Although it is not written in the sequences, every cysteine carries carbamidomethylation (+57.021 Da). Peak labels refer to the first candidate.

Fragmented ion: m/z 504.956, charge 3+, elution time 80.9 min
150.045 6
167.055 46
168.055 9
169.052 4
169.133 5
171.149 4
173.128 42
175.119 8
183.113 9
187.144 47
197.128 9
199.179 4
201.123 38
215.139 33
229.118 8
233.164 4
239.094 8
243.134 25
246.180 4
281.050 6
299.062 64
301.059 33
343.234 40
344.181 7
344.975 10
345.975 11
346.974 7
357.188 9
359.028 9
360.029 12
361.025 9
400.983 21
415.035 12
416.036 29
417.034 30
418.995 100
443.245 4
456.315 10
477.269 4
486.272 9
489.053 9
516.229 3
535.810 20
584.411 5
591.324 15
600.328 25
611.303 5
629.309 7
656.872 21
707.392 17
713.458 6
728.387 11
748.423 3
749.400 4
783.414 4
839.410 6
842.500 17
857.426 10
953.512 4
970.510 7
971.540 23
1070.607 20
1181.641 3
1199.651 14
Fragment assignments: 246.180: y2 +VK | 343.234: y3 +P | 456.315: y4 +I | 584.411: y5 +K | 713.458: y6 +E | 842.500: y7 +E | 971.540: y8 +E | 486.272: y8(2+) | 1070.607: y9 +V | 535.810: y9(2+) | 1199.651: y10 +E | 600.328: y10(2+) | 656.872: y11(2+) +I | 707.392: y12(2+) +T | 201.123: b2 +VT | 443.245: b4 +IE | 477.269: y8-H2O(2+) | 1181.641: y10-H2O | 591.324: y10-H2O(2+) | 183.113: b2-H2O | 173.128: a2 | 344.181: internal-TIE | 516.229: internal-EEEK
Best hit: VTIEVEEEKIPVK
P(correct): 99%
Other possibilities: none
PTMs: none | Elemental formula: C68H117N15O23 | Explained intensity: 36% | Organism: Aquifex aeolicus

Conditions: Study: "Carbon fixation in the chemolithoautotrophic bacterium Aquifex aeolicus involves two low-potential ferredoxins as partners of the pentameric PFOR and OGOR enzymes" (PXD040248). The sample was sourced from Aquifex aeolicus. Conditions of this sample: strain: VF5; material: cells; medium: SME mineral medium with H2/CO2 and thiosulfate; time: late exponential phase; extract: soluble fraction. Proteins were cut into peptides with trypsin. Fragment spectra were generated by HCD and measured on Q Exactive.